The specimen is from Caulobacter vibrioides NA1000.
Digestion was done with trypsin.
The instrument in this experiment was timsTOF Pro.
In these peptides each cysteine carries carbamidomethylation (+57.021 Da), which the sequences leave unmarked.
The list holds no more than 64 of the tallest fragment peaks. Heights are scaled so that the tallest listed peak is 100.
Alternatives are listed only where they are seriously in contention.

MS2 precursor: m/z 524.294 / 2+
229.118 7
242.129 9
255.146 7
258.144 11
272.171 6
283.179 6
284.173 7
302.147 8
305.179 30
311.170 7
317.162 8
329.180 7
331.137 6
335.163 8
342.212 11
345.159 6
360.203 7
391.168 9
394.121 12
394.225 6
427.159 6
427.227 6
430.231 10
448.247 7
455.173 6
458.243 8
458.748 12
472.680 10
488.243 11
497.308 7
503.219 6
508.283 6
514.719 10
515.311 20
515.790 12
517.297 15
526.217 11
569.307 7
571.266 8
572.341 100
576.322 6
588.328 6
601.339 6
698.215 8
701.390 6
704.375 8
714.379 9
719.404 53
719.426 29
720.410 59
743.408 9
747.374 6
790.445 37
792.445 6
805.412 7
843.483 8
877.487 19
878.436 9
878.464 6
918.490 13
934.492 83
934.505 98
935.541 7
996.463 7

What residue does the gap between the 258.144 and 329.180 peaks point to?
Difference 71.036, in line with alanine (A) (residue mass 71.037).

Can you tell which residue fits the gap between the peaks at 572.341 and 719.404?
That is a gap of 147.063, so it matches phenylalanine (F) (residue mass 147.068).

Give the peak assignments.
305.179 = y3 +TGK; 515.311 = y5 +PL; 572.341 = y6 +G; 719.404 = y7 +F; 360.203 = y7^2; 790.445 = y8 +A; 877.487 = y9 +S; 934.505 = y10 +G; 258.144 = b3 +IGS; 329.180 = b4 +A; 743.408 = b8; 497.308 = y5-H2O; 701.390 = y7-H2O; 430.231 = y9-H2O^2; 458.748 = y10-H2O^2; 311.170 = b4-H2O; 458.243 = b5-H2O; 515.790 = precursor-NH3^2; 302.147 = internal-FGP

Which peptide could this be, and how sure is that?
IGSAFGPLTGK - very strong, 99%

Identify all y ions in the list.
y3, y5, y6, y7, y8, y9 and y10.

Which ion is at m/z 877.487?
You are looking at y9 at m/z 877.487, which corresponds to the last 9 residues (SAFGPLTGK), charge 1+.

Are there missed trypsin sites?
No site was missed.